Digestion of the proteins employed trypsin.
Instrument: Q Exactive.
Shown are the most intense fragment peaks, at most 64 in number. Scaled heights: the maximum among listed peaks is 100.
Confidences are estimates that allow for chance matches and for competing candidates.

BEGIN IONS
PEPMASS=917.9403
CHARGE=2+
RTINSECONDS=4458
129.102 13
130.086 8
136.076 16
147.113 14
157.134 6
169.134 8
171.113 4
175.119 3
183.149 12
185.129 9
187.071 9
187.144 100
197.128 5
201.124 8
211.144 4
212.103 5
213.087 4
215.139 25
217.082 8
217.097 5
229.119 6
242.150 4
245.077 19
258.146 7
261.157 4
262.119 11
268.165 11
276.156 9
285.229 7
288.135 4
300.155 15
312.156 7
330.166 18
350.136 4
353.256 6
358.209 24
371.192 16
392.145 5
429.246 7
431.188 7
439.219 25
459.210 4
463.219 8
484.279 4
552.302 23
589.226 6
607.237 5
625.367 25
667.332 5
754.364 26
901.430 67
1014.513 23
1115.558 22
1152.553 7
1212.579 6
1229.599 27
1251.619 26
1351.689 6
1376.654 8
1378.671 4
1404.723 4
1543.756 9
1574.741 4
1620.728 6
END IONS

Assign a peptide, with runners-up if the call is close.
TIDEFNTIFSDIYEK, near certain, 99%

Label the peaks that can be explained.
m/z 129.102: y_1-H2O
m/z 130.086: y_1-NH3
m/z 136.076: imm Y
m/z 147.113: y_1
m/z 187.144: a_2
m/z 197.128: b_2-H2O
m/z 201.124: internal-ID-CO
m/z 215.139: b_2
m/z 217.082: internal-DE-CO
m/z 229.119: internal-ID
m/z 245.077: internal-DE
m/z 258.146: y_2-H2O
m/z 262.119: internal-FN
m/z 276.156: y_2
m/z 312.156: b_3-H2O
m/z 330.166: b_3
m/z 350.136: internal-FSD
m/z 392.145: internal-DEF
m/z 439.219: y_3
m/z 459.210: b_4
m/z 463.219: internal-IFSD
m/z 552.302: y_4
m/z 667.332: y_5
m/z 754.364: y_6
m/z 901.430: y_7
m/z 1014.513: y_8
m/z 1115.558: y_9
m/z 1212.579: y_10-NH3
m/z 1229.599: y_10
m/z 1376.654: y_11
m/z 1378.671: b_12-H2O
m/z 1620.728: y_13

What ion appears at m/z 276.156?
The ion at m/z 276.156 is y_2, corresponding to the last 2 residues (EK), charge 1+.